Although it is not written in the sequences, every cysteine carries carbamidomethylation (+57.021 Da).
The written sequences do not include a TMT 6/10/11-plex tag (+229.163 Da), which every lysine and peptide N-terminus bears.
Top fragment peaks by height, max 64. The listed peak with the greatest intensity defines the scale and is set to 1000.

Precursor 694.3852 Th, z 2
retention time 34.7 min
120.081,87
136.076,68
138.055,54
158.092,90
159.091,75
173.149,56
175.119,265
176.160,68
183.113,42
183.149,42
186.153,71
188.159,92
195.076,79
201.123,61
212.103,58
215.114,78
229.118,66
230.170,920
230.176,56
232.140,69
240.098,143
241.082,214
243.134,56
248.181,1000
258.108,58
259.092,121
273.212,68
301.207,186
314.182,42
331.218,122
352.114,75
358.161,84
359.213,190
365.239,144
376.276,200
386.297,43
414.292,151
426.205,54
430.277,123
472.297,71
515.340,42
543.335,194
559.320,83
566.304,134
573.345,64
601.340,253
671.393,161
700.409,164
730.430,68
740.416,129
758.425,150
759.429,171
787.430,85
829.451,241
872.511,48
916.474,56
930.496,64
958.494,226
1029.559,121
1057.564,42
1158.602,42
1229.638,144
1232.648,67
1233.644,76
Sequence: EIEVEEVVGR - almost certain
Formula: C57[13C]4H103N14[15N]O21
Calculated monoisotopic mass: 1386.7557 Da
Intensity explained: 41%
Bond coverage: 9 of 9
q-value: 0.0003
From protein: Mitogen-activated protein kinase kinase kinase 7 (Map3k7, P0C8E4)
Location: 35-44
Protein's organism: Rattus norvegicus
Order not shown by the fragments: none
Peak labels: y(1)-NH3 = 158.09, y(1) = 175.12, y(2)-NH3 = 215.11, whole tag = 230.17, y(2) = 232.14, y(3)-NH3 = 314.18, a(1) = 331.22, int EVE = 358.16, b(1) = 359.21, y(4) = 430.28, b(2) = 472.30, y(5) = 559.32, a(3) = 573.35, b(3) = 601.34, b(4) = 700.41, y(7) = 787.43, b(5) = 829.45, y(8) = 916.47, a(6) = 930.50, b(6) = 958.49, y(9) = 1029.56, b(7) = 1057.56

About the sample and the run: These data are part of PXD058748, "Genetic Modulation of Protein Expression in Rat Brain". This one is from Rattus norvegicus. Recorded for this sample: material: whole brain. The protein sample was treated with trypsin for digestion. Recorded with HCD fragmentation (instrument: Orbitrap Fusion).